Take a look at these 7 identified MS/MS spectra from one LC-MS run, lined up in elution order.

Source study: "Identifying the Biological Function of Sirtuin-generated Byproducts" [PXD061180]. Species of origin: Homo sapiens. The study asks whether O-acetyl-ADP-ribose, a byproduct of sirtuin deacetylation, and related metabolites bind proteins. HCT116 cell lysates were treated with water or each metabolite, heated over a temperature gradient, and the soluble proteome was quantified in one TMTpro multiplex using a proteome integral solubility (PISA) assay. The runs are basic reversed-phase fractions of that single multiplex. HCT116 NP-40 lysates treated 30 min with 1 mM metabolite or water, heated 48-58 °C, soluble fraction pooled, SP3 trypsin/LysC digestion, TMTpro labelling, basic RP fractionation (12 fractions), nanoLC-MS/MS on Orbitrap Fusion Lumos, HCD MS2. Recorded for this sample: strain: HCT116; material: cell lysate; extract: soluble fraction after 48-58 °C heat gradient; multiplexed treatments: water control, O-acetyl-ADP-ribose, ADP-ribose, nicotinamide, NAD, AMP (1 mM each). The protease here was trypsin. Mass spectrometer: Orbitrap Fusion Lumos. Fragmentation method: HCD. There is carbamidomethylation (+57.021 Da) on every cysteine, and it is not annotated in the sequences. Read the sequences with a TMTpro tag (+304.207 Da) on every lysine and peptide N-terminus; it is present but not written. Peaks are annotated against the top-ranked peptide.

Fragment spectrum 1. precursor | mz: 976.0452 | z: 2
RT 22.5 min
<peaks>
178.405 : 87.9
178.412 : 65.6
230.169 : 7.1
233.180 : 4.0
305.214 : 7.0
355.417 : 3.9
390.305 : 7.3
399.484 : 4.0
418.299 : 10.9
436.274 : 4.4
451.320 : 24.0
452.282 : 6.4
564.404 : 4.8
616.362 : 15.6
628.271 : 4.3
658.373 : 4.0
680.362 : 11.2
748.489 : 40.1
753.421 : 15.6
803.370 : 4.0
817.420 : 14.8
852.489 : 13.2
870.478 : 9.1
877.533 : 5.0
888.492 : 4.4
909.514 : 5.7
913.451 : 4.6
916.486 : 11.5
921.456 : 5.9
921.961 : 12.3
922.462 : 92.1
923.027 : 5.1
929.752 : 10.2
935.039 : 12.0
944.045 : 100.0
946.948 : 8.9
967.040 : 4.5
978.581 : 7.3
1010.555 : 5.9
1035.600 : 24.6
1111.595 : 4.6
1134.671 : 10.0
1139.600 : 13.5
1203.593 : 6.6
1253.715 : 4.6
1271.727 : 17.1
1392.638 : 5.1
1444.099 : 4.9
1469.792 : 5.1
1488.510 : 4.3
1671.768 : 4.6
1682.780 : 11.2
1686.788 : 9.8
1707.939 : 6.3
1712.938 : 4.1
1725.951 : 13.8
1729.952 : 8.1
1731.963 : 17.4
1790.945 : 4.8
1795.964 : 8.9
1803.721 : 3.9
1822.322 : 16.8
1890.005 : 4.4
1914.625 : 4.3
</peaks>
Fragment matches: 451.320 y1 +K, 564.404 y2 +I, 748.489 y4 +PS, 877.533 y5 +E, 978.581 y6 +T, 1035.600 y7 +G, 1134.671 y8 +V, 1271.727 y9 +H, 418.299 b1 +L, 680.362 b3 +M[+15.9949]D, 817.420 b4 +H, 916.486 b5 +V, 1203.593 b8 +GTE, 1253.715 y9-H2O, 1469.792 y11-CH4SO, 616.362 b3-CH4SO, 753.421 b4-CH4SO, 852.489 b5-CH4SO, 909.514 b6-CH4SO, 1010.555 b7-CH4SO, 1139.600 b8-CH4SO, 390.305 a1, 888.492 a5, 944.045 precursor-CH4SO^2, 967.040 precursor-H2O^2, 305.214 whole tag
Peptide call: LM[+15.9949]DHVGTEPSIK
Reliability: confident, 99%
Cleavages seen: 9 of 11 | From protein: Dolichyl-diphosphooligosaccharide--protein glycosyltransferase subunit 2 (RPN2, P04844) | Location: 218-229

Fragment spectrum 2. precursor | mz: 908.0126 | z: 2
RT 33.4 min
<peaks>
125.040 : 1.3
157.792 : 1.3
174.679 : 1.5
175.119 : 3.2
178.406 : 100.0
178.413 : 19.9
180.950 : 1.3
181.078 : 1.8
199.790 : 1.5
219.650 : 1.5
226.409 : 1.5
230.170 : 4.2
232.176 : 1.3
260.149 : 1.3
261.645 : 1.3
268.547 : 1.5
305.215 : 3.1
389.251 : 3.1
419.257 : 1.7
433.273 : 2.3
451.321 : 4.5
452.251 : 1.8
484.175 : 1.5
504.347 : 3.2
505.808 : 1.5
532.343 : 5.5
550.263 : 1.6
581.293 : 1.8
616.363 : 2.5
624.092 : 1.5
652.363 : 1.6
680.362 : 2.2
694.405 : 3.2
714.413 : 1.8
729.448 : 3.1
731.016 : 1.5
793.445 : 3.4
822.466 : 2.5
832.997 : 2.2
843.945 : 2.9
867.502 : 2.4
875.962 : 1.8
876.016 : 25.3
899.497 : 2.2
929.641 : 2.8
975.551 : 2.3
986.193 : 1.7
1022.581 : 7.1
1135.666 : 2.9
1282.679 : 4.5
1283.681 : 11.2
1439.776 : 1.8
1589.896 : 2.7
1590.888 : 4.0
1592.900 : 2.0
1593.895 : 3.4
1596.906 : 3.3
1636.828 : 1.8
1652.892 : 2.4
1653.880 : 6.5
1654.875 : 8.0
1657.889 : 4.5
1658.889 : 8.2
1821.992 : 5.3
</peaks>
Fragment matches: 451.321 y1 +K, 694.405 y3 +NE, 822.466 y4 +Q, 1022.581 y6 +SL, 1135.666 y7 +I, 452.251 b1 +M[+15.9949], 581.293 b2 +E, 680.362 b3 +V, 793.445 b4 +I, 616.363 b3-CH4SO, 729.448 b4-CH4SO, 975.551 b6-H2O, 652.363 a3, 876.016 precursor-CH4SO^2, 899.497 precursor-NH3^2, 305.215 whole tag
Peptide call: M[+15.9949]EVISLQNEK
Reliability: probable, 90%
Cleavages seen: 7 of 9 | From protein: DNA repair protein RAD50 (RAD50, Q92878) | Location: 502-511

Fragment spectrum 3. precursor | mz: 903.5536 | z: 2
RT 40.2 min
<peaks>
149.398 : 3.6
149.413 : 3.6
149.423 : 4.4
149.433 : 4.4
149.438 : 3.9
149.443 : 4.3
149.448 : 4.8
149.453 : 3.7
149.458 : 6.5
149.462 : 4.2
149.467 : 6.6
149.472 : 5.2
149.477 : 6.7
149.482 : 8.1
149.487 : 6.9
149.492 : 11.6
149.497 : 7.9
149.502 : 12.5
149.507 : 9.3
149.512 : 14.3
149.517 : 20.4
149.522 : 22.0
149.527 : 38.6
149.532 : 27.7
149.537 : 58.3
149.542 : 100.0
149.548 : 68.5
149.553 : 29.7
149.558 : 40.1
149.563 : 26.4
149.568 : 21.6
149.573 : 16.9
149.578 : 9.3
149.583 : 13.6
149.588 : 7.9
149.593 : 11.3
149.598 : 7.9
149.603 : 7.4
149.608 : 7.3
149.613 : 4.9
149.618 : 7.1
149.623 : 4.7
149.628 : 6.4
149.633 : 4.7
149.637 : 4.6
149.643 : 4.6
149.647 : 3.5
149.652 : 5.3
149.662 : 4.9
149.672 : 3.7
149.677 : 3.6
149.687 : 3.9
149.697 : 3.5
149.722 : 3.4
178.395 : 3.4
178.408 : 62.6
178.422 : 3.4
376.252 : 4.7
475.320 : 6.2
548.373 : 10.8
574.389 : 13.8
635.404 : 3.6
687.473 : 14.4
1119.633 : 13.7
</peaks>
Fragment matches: 548.373 y2 +PK, 635.404 y3 +S, 1119.633 y9, 376.252 b1 +A, 475.320 b2 +V, 574.389 b3 +V, 687.473 b4 +L
Peptide call: AVVLPGGTATSPK
Reliability: probable, 90%
Cleavages seen: 6 of 12 | From protein: Zinc finger protein 687 (ZNF687, Q8N1G0) | Location: 423-435

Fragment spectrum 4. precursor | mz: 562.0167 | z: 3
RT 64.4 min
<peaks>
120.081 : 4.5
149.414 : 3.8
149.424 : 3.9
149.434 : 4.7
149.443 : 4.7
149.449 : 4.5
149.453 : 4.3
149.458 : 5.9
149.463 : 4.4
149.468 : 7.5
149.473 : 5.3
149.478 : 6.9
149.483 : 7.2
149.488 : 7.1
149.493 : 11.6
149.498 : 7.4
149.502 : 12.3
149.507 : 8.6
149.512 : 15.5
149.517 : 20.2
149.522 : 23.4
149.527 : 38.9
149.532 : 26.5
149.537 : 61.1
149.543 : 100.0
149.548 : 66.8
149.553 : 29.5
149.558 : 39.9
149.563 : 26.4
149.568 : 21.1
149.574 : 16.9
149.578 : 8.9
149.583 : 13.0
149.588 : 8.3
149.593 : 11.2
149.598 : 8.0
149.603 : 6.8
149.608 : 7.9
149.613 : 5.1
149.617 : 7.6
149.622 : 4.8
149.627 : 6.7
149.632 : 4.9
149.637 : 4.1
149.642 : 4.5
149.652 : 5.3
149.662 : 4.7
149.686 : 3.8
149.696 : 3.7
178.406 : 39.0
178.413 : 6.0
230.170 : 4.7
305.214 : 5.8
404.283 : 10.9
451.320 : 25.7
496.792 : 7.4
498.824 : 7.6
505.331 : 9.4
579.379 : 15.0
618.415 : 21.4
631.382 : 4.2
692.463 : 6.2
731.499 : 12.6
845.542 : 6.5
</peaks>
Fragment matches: 451.320 y1 +K, 579.379 y2 +Q, 692.463 y3 +L, 505.331 b2 +SL, 618.415 b3 +L, 731.499 b4 +L, 845.542 b5 +N, 305.214 whole tag
Peptide call: SLLLNM[+15.9949]LQK
Reliability: probable, 90%
Cleavages seen: 7 of 8 | From protein: CBP80/20-dependent translation initiation factor (CTIF, O43310) | Location: 450-458

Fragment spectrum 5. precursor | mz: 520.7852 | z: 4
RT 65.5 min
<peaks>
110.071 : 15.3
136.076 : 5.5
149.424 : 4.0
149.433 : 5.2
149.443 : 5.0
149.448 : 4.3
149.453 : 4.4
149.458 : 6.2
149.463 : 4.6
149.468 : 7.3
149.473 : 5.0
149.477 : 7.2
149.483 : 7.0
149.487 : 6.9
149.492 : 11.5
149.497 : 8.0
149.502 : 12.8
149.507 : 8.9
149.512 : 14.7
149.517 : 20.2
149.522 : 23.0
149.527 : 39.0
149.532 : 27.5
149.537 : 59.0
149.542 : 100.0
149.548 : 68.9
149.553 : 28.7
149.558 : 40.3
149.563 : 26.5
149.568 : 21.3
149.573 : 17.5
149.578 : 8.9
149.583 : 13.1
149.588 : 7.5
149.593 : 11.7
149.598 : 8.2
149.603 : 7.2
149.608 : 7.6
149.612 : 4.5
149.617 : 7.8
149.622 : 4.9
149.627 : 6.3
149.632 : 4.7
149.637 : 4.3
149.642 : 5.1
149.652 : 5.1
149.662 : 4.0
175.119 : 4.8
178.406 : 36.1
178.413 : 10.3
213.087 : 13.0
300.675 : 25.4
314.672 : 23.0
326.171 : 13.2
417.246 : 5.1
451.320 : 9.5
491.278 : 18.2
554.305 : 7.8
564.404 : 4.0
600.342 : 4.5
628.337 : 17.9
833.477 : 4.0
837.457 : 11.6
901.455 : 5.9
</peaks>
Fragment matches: 175.119 y1 +R, 417.246 y3 +IE, 554.305 y4 +H, 901.455 y7 +SM[+15.9949]I, 491.278 b2 +EG, 628.337 b3 +H, 314.672 b3^2, 837.457 y7-CH4SO, 600.342 a3, 110.071 immonium H
Peptide call: EGHLPDLLSM[+15.9949]IHIER
Reliability: probable, 90%
Cleavages seen: 6 of 14 | From protein: Y+L amino acid transporter 2 (SLC7A6, Q92536) | Location: 349-363

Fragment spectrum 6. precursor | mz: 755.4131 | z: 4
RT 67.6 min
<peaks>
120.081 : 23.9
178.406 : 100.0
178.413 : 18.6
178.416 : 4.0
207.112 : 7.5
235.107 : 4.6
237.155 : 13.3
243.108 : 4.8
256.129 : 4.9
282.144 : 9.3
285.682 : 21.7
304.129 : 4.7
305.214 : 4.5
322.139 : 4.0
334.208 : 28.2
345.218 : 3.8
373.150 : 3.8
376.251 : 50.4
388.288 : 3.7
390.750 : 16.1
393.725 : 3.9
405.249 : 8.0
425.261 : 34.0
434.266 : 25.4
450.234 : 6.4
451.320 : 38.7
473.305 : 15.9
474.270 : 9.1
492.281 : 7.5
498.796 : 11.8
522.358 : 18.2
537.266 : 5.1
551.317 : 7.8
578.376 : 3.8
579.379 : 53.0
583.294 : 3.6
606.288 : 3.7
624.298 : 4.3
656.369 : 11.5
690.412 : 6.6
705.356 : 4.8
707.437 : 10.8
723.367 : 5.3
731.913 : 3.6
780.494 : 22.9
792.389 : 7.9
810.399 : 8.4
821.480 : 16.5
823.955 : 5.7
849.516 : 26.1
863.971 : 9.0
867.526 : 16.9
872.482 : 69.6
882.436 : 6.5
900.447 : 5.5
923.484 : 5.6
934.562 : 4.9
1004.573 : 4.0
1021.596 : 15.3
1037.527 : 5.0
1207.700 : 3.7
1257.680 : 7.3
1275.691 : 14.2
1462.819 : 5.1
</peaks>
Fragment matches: 451.320 y1 +K, 522.358 y2 +A, 579.379 y3 +G, 707.437 y4 +Q, 821.480 y5 +N, 934.562 y6 +L, 1021.596 y7 +S, 1207.700 y9 +SV, 1462.819 y12 +PAS, 731.913 y12^2, 823.955 y14^2 +PS, 872.482 y15^2 +P, 376.251 b1 +A, 473.305 b2 +P, 780.494 b5 +PPL, 867.526 b6 +S, 1275.691 b10, 690.412 y4-NH3, 1004.573 y7-NH3, 863.971 y15-NH3^2, 849.516 b6-H2O, 1257.680 b10-H2O, 207.112 internal-SF-CO, 235.107 internal-SF, 243.108 internal-NQ, 256.129 internal-SPA, 282.144 internal-SPP, 304.129 internal-SFS-H2O, 322.139 internal-SFS, 405.249 internal-PPPL, 450.234 internal-PPSPA, 492.281 internal-PPPLS, 537.266 internal-PPSPAS, 120.081 immonium F, 305.214 whole tag
Peptide call: APPPLSFSSSPPSPASSVSLNQGAK
Reliability: confident, 99%
Cleavages seen: 15 of 24 | From protein: Sickle tail protein homolog (KIAA1217, Q5T5P2) | Location: 1887-1911

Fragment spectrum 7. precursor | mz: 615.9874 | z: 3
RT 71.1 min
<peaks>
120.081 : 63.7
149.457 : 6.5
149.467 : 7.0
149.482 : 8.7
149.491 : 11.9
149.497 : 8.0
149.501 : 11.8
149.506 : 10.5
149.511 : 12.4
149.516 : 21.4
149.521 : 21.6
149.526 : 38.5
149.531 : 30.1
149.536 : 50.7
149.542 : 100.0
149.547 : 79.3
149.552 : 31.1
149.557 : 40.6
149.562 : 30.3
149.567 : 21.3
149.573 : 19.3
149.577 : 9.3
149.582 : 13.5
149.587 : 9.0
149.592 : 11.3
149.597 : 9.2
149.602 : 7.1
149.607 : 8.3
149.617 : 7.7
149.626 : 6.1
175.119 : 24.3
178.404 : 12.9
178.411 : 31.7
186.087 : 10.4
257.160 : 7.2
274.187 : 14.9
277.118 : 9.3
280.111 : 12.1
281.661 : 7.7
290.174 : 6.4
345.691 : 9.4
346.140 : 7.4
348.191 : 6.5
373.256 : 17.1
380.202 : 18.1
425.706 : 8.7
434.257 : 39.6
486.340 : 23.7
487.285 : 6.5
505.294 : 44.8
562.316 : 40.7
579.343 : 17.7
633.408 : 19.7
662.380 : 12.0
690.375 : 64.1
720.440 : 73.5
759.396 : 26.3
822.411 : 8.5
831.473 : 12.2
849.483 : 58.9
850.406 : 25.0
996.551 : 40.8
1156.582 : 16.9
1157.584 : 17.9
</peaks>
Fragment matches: 175.119 y1 +R, 274.187 y2 +V, 373.256 y3 +V, 486.340 y4 +L, 633.408 y5 +F, 720.440 y6 +S, 849.483 y7 +E, 996.551 y8 +F, 1156.582 y9 +C, 434.257 b1 +E, 505.294 b2 +A, 562.316 b3 +G, 690.375 b4 +Q, 850.406 b5 +C, 257.160 y2-NH3, 831.473 y7-H2O, 487.285 b2-H2O, 662.380 a4, 822.411 a5, 186.087 internal-GQ, 277.118 internal-FE, 348.191 internal-SFL, 120.081 immonium F, 1157.584 y9 iso1
Peptide call: EAGQCFESFLVVR
Reliability: confident, 99%
Cleavages seen: 12 of 12 | From protein: Helicase MOV-10 (MOV10, Q9HCE1) | Location: 12-24